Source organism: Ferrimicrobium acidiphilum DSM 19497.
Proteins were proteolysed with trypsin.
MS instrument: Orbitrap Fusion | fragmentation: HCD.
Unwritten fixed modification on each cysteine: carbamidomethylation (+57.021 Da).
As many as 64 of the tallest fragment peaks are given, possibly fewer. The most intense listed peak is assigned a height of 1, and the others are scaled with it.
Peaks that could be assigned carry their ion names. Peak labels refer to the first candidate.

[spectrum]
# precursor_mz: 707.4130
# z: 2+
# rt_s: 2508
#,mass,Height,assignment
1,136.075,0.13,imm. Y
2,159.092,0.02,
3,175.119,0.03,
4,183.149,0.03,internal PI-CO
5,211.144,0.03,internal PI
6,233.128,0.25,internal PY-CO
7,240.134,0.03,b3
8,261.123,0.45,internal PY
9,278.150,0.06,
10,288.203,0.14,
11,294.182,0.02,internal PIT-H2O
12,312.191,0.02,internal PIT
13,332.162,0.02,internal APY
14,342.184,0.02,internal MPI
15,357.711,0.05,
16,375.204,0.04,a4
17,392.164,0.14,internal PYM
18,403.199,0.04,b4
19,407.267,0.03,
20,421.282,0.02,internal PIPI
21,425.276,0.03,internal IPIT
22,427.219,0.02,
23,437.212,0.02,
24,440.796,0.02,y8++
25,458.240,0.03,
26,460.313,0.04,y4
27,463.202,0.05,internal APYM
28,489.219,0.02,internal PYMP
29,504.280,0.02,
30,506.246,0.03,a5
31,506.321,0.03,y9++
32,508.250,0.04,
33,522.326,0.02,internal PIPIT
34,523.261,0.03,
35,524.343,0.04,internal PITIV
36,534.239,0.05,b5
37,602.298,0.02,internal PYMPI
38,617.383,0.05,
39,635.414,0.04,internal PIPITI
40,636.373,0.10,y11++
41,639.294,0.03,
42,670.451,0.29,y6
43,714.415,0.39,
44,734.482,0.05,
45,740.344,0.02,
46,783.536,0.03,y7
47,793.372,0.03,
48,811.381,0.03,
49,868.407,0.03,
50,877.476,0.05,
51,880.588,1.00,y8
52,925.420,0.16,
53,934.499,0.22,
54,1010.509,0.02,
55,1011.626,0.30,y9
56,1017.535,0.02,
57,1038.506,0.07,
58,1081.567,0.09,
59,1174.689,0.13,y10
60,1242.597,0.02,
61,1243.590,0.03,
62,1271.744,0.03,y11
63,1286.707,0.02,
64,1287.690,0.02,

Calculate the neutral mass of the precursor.
Using (m/z − 1.00728) × 2, the mass is 1412.811 Da.

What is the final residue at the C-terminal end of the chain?
K = lysine.

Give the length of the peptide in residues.
Length: 13 residues.

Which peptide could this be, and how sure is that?
1. AAPYMPIPITIVK (99%)